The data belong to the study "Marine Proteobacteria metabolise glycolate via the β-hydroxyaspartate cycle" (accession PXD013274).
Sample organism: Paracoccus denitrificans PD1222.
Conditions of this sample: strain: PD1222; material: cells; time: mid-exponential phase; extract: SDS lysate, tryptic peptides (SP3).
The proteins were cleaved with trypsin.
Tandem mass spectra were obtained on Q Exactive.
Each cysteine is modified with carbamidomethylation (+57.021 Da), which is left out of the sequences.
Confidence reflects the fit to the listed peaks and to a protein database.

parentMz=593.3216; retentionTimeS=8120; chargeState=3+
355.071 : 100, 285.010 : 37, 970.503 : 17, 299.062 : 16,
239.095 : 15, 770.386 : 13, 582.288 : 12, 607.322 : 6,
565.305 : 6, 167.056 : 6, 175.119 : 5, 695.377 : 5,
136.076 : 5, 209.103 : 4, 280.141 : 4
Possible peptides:
1) PQLDQIISLYSTMLR, probability 0.90
Mods: none
Monoisotopic mass: 1776.9444 Da
Precursor mass error: -0.8 ppm
Cleavages seen: 6 of 14
Observed mass: 1776.943 Da
Order taken from the database: P1-Q5, S8-L9, S11-L14
Peak assignments: 970.50 = y8, 770.39 = y6, 582.29 = b5, 607.32 = y5, 175.12 = y1, 695.38 = b6, 136.08 = imm(Y)